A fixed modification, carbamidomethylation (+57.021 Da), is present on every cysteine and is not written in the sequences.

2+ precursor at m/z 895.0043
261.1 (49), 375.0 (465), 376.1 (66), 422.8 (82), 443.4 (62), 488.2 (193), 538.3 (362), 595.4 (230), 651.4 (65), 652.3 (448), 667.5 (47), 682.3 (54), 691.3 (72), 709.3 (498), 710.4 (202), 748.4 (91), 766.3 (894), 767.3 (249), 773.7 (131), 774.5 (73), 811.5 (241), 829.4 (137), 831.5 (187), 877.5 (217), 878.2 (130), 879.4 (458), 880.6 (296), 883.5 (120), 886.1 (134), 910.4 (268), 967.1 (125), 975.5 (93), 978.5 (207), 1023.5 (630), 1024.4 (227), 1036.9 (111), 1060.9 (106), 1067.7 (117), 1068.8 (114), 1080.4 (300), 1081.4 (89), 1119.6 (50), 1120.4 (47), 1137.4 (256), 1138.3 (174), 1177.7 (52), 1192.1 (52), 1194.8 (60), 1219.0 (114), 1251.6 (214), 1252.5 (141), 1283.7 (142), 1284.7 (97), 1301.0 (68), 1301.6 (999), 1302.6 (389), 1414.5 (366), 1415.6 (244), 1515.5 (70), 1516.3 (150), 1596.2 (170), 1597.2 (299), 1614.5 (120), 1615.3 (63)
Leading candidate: [Delta:H(2)C(2)]-SFNIPLLVLGGGGYTVR, probability 90%
Theoretical neutral mass: 1787.9934 Da; Mass error: +0.4 ppm; Matched intensity: 72%; Bonds covered: 10 of 16; Protein's organism: Homo sapiens; Measured neutral mass: 1787.994 Da; Order taken from the database: S1-F2, N3-I4, P5-L7, Y14-T15, V16-R17
Explained peaks:
  538.3 y4
  595.4 y5
  652.3 y6
  709.3 y7
  766.3 y8
  879.4 y9
  978.5 y10
  1301.6 y13
  651.4 y13²⁺
  261.1 b2
  488.2 b4
  811.5 b7
  910.4 b8
  1023.5 b9
  1080.4 b10
  1137.4 b11
  1251.6 b13
  1515.5 b15
  691.3 y7-H2O
  1283.7 y13-H2O
  829.4 y16-H2O²⁺
  1119.6 b11-H2O
  1177.7 b12-NH3
  375.0 y3 or b3
  1414.5 y14 or b14
  886.1 parent-H2O²⁺
  710.4 y7 13C
  767.3 y8 13C
  1024.4 b9 13C
  1081.4 b10 13C
  1138.3 b11 13C
  1252.5 b13 13C
  1284.7 y13-H2O 13C
  1302.6 y13 13C

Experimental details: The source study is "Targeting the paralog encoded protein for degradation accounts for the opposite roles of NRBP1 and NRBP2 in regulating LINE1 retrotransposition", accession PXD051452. Sample origin: Homo sapiens. Conditions of this sample: strain: MCF-7; material: cells; extract: immunoprecipitate, in-gel trypsin digest. Enzymatic digestion was performed using trypsin. Low-resolution MS/MS; allow 0.5 m/z on fragment masses.